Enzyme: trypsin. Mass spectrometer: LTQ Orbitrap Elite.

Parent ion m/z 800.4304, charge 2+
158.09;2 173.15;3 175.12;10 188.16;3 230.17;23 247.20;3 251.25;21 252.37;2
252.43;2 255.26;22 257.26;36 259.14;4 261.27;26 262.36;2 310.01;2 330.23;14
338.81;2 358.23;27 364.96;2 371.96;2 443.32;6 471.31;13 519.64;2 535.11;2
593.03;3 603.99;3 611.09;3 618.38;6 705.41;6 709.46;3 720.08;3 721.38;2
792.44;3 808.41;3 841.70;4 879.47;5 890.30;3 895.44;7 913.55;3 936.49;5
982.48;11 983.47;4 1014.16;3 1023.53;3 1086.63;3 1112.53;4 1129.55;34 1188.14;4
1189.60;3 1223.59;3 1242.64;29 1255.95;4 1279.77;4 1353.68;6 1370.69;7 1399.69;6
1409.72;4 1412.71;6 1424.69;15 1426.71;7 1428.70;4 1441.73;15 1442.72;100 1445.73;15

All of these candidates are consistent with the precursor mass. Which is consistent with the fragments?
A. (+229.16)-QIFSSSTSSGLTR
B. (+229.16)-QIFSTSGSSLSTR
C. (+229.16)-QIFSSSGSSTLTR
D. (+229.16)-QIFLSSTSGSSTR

Selected: C, (+229.16)-QIFSSSGSSTLTR. Compare the matched b and y ions: 13 for A, 9 for B, 15 for C and 7 for D.

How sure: 0.99
Peak labels: y1-NH3 at 158.09, y1 at 175.12, intact tag at 230.17, y2-NH3 at 259.14, a1 at 330.23, b1 at 358.23, a2 at 443.32, b2 at 471.31, b3 at 618.38, b4 at 705.41, y7 at 721.38, b5 at 792.44, y8 at 808.41, b6 at 879.47, y9 at 895.44, b7 at 936.49, y10 at 982.48, b8 at 1023.53, y11-NH3 at 1112.53, y11 at 1129.55, y12 at 1242.64